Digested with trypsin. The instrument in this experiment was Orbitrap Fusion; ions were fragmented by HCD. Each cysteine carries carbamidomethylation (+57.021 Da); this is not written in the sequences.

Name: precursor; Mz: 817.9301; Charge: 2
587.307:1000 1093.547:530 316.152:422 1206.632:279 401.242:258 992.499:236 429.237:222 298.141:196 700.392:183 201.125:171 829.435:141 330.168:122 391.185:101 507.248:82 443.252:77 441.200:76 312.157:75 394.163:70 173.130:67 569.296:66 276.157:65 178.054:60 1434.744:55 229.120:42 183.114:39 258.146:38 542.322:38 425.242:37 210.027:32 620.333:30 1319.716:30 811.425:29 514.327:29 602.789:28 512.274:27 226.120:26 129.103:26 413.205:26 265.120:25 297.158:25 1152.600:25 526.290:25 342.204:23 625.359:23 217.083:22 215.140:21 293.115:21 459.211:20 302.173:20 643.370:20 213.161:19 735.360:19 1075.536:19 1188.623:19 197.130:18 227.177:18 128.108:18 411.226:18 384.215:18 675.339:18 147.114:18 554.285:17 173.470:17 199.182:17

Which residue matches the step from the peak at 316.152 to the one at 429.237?
They sit 113.085 apart, and that matches leucine or isoleucine (L/I) (residue mass 113.084).

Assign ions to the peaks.
129.103  y(1)-H2O
147.114  y(1)
173.130  a(2)
183.114  b(2)-H2O
197.130  int(PV)
199.182  int(II-CO)
201.125  b(2)
215.140  int(IT)
217.083  int(TD)
227.177  int(II)
229.120  int(DI)
258.146  y(2)-H2O
265.120  int(TY)
276.157  y(2)
293.115  int(YE)
298.141  b(3)-H2O
312.157  int(PVD)
316.152  b(3)
330.168  int(TDI)
342.204  int(DII)
391.185  y(3)
394.163  int(TYE)
401.242  a(4)
411.226  b(4)-H2O
425.242  int(IPVD)
429.237  b(4)
441.200  int(PVDE)
443.252  int(TDII)
507.248  int(ITYE)
514.327  a(5)
542.322  b(5)
569.296  y(5)-H2O
587.307  y(5)
625.359  b(6)-H2O
643.370  b(6)
700.392  y(6)
811.425  y(7)-H2O
829.435  y(7)
992.499  y(8)
1075.536  y(9)-H2O
1093.547  y(9)
1188.623  y(10)-H2O
1206.632  y(10)
1319.716  y(11)
1434.744  y(12)

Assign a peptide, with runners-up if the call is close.
VTDIITYEIPVDEK
Probability: 99%

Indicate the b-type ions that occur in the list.
b2, b3, b4, b5 and b6.

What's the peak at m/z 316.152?
The identity of the m/z 316.152 peak is b(3): the first 3 residues (VTD), charge 1+.

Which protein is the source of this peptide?
Uncharacterized protein (KsCSTR_17100, Q1Q230, Kuenenia stuttgartiensis), residues 83 to 96; the same sequence is also encoded elsewhere (other genes: 1).